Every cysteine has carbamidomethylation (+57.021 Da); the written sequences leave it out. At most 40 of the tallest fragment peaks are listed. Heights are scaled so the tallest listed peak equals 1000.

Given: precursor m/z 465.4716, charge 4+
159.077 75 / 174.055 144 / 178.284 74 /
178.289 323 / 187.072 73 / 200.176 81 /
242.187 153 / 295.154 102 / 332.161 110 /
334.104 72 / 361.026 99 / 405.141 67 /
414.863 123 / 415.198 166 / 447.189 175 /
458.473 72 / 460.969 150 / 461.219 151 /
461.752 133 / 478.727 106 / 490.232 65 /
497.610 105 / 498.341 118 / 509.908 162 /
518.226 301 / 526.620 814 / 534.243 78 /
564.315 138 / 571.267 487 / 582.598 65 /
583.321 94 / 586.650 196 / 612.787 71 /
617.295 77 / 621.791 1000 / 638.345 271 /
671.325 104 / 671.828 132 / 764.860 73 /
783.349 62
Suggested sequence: LW(diox)DAVTGQHDKDDQAK
Reliability: possible, 40%
Neutral mass: 1857.857 Da
Peak assignments: 159.077 -> internal TG; 187.072 -> internal DA; 332.161 -> b2; 334.104 -> internal W(diox)D; 405.141 -> internal W(diox)DA; 414.863 -> y11(3+); 415.198 -> y11(3+)+i; 447.189 -> b3; 460.969 -> p-H2O(4+); 461.219 -> p-NH3(4+); 478.727 -> y8(2+); 490.232 -> a4; 509.908 -> y14(3+); 518.226 -> b4; 534.243 -> y9-NH3(2+); 571.267 -> y10(2+); 582.598 -> y15(3+); 612.787 -> y11-H2O(2+); 617.295 -> b5; 621.791 -> y11(2+); 671.325 -> y12(2+); 671.828 -> y12(2+)+i

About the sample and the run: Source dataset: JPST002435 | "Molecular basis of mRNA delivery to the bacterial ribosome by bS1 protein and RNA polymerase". Species sampled: Escherichia coli. Sample conditions: fraction: peptide SEC fraction 10. Cleavage enzyme: trypsin. Setup: Orbitrap Fusion Lumos, HCD.